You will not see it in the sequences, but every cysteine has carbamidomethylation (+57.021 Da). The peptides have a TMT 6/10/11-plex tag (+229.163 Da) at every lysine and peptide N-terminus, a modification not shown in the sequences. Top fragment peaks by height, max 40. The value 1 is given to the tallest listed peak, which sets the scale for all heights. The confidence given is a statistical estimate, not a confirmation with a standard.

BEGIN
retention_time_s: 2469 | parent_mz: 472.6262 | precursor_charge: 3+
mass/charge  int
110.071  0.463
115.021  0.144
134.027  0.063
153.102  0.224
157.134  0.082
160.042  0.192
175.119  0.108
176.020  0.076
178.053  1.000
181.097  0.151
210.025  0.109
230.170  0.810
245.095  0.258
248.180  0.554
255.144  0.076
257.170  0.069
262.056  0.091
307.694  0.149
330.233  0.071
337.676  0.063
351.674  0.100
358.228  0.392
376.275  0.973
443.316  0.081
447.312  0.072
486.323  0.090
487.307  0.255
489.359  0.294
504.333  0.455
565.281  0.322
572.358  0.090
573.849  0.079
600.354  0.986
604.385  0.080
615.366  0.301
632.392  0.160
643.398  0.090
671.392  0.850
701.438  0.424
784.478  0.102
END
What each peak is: whole tag (230.170), a_1 (330.233), b_1 (358.228), y_1 (376.275), a_2 (443.316), y_2-H2O (486.323), y_2-NH3 (487.307), y_2 (504.333), a_3 (572.358), b_3 (600.354), y_3-NH3 (615.366), y_3 (632.392), a_4 (643.398), b_4 (671.392), b_5 (784.478)
Shortlist:
1) QIEALQQK (confident)
Molecular formula: C57[13C]8H112N14[15N]2O18
Theoretical neutral mass: 1414.8550 Da
Precursor mass error: +1.3 ppm
Neutral mass: 1414.857 Da

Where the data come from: Digestion of the proteins employed trypsin.